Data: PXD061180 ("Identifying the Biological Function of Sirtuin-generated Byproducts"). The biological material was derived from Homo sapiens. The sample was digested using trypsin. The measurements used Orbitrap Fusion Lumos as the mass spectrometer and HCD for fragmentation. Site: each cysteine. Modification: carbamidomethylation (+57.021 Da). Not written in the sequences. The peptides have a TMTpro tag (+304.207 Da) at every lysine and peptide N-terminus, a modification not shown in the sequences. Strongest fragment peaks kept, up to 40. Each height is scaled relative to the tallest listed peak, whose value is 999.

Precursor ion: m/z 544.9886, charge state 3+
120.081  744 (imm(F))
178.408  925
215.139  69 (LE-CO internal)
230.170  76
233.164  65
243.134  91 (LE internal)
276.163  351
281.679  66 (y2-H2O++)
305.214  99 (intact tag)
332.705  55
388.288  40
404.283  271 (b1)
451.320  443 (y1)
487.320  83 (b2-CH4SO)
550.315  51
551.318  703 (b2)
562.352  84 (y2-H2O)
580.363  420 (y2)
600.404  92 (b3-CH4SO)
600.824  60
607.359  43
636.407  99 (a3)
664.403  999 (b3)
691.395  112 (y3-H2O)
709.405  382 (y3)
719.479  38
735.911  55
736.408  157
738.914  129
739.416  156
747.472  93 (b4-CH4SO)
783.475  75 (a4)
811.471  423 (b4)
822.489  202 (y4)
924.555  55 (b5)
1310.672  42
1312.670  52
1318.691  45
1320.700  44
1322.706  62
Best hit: VM[+15.9949]LFLEEK
Confidence in the match: very high
Molecular formula: C63[13C]14H127N11[15N]4O20S; Monoisotopic mass: 1631.9454 Da; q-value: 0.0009; Precursor neutral mass: 1631.944 Da